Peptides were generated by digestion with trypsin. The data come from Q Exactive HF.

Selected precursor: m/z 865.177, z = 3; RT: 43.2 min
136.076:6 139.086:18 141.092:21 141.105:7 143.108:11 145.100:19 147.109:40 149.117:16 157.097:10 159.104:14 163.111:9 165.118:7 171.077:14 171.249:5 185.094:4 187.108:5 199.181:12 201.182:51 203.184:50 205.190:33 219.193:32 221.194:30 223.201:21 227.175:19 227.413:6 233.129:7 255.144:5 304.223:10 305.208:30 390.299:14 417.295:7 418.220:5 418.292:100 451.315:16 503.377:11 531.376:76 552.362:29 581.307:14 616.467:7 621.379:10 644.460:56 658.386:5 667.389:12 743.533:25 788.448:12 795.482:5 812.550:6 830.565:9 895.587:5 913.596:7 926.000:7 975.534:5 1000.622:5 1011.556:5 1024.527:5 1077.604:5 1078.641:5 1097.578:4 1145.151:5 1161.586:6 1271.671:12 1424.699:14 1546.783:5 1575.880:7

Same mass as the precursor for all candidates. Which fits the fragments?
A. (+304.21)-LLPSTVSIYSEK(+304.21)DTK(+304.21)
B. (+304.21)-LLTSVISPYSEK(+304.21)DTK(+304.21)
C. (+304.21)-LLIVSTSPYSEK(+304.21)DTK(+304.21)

(C)
The number of matched b and y ions is 6 for A, 8 for B and 13 for C.

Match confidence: 99%
Interpreted peaks: 451.315 (y1 +K(+304.21)), 552.362 (y2 +T), 667.389 (y3 +D), 658.386 (y6++ +SEK(+304.21)), 1575.880 (y8 +PY), 788.448 (y8++), 926.000 (y11++ +STS), 975.534 (y12++ +V), 418.292 (b1 +(+304.21)-L), 531.376 (b2 +L), 644.460 (b3 +I), 743.533 (b4 +V), 830.565 (b5 +S), 812.550 (b5-H2O), 913.596 (b6-H2O), 1000.622 (b7-H2O), 390.299 (a1), 503.377 (a2), 616.467 (a3), 157.097 (internal SP-CO), 185.094 (internal SP), 187.108 (internal VS), 199.181 (internal LI-CO), 227.175 (internal LI), 1024.527 (internal PYSEK(+304.21)D), 136.076 (immonium Y)